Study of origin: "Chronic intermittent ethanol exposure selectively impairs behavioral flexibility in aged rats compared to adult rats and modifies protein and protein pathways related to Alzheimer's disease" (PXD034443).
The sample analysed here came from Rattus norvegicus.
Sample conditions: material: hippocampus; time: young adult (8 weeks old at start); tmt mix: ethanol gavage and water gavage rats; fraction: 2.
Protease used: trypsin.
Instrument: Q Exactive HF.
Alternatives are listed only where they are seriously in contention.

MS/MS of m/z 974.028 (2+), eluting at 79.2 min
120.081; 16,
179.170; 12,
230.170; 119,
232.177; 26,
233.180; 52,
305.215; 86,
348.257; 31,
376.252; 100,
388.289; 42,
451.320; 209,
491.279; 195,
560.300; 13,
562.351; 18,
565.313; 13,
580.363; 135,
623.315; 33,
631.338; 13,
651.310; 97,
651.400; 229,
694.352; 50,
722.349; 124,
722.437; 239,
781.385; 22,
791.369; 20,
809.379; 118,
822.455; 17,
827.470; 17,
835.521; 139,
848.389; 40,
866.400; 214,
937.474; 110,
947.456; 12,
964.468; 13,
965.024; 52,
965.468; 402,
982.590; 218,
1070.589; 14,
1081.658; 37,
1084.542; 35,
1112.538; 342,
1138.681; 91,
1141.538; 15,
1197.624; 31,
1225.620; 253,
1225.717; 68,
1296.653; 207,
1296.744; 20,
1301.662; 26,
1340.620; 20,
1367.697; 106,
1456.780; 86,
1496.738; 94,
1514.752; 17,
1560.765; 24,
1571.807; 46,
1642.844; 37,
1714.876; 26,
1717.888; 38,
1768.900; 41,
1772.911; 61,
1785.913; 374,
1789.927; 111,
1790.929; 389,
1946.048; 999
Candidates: {"(tmtpro)-ADC(cam)ASGVFLAAEK(tmtpro)": 0.99}
Modifications: a TMTpro tag on the N-terminus, carbamidomethylation on C3 and a TMTpro tag on K13
Explained intensity: 63%
Backbone bonds with an ion: 12 of 12
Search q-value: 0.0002
Protein match: AP-1 complex subunit gamma (Ap1g1, A0A8I5Y697)
Position in protein: 426-438
Taxon: Rattus norvegicus
Precursor neutral mass: 1946.041 Da
Residues the ladder does not order: none
Peak identities:
  965.468 b7
  1112.538 b8
  1225.620 b9
  722.437 y4
  651.400 y3
  982.590 y6
  866.400 b6
  451.320 y1
  1296.653 b10
  491.279 b2
  835.521 y5
  580.363 y2
  722.349 b4
  809.379 b5
  937.474 a7
  1367.697 b11
  376.252 b1
  651.310 b3
  1496.738 b12
  1138.681 y8
  1456.780 y11
  305.215 intact tag
  1225.717 y9
  965.024 precursor-H2O(2+)
  694.352 a4
  1571.807 y12
  848.389 b6-H2O
  1081.658 y7
  1084.542 a8
  623.315 a3
  1197.624 a9
  348.257 a1
  781.385 a5
  1296.744 y10
  791.369 b5-H2O
  562.351 y2-H2O
  120.081 immonium F
  947.456 b7-H2O